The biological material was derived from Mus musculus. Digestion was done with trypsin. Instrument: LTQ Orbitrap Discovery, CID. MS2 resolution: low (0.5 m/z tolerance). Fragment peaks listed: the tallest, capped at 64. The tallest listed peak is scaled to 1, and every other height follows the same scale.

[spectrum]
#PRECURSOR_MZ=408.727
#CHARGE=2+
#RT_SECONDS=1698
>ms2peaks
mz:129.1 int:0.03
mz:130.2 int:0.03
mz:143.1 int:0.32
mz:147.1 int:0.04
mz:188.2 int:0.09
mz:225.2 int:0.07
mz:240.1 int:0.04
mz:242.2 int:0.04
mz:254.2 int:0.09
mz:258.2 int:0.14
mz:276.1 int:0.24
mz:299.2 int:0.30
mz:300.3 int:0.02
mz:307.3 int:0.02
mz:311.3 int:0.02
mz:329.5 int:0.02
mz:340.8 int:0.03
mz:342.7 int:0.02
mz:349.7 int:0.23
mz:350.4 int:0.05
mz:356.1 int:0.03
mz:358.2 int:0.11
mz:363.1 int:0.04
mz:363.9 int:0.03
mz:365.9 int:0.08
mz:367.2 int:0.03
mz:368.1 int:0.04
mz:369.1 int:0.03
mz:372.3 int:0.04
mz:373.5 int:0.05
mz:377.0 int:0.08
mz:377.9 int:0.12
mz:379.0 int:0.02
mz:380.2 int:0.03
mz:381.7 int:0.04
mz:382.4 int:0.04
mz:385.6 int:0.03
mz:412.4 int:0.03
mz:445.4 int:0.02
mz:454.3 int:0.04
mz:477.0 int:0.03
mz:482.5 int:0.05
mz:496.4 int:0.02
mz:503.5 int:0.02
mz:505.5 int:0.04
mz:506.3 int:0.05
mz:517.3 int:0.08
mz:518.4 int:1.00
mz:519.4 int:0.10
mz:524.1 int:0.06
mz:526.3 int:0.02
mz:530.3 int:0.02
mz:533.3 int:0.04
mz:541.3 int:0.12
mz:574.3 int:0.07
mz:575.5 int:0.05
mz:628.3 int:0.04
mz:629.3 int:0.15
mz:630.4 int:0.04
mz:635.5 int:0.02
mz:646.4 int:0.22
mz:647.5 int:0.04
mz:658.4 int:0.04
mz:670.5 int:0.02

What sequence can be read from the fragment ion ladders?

Since the precursor at m/z 408.727 has charge 2+, its neutral mass is 815.439 Da.

From a start of water plus a proton (19.018), the y ions read from the C-terminal end:
y1 147.1: +128.1 = K/Q
y2 276.1: +129.0 = E
y4 518.4: +242.3 = a mass that would fit E + L/I, or K/Q + N
y 646.4: +128.0 = a mass that would fit K/Q, or A + G
Going from the last y ion to the whole peptide (MH+): 170.0 = L/I with the terminal +57.02

From the N-terminus, the b series, with one proton (1.007) as its origin:
b2 242.2: +241.2 = a mass that would fit K/Q + L/I
b3 299.2: +57.0 = G
b4 412.4: +113.2 = L/I
b5 541.3: +128.9 = E
b6 670.5: +129.2 = E
The last b ion falls 127.9 short of MH+ minus water, which corresponds to K/Q

Across the two ladders, b 242.2 to the complement of y 646.4: 71.1 = A

The peptide comes out as (+57.02)-IAGLEEK, calculated mass 815.439 Da. The steps do not tell L from I or K from Q, so the letters chosen there are not shown by the ladders.

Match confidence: fairly confident, 90%
Peak assignments:
| m/z | ion |
|---|---|
| 518.4 | y4 |
| 143.1 | a1 |
| 299.2 | b3 |
| 276.1 | y2 |
| 646.4 | y6 |
| 629.3 | y6-NH3 |
| 258.2 | y2-H2O |
| 541.3 | b5 |
| 519.4 | y4 M+1 |
| 147.1 | y1 |
| 242.2 | b2 |
| 628.3 | y6-H2O |
| 647.5 | y6 M+1 |
| 630.4 | y6-NH3 M+1 |
| 412.4 | b4 |
| 670.5 | b6 |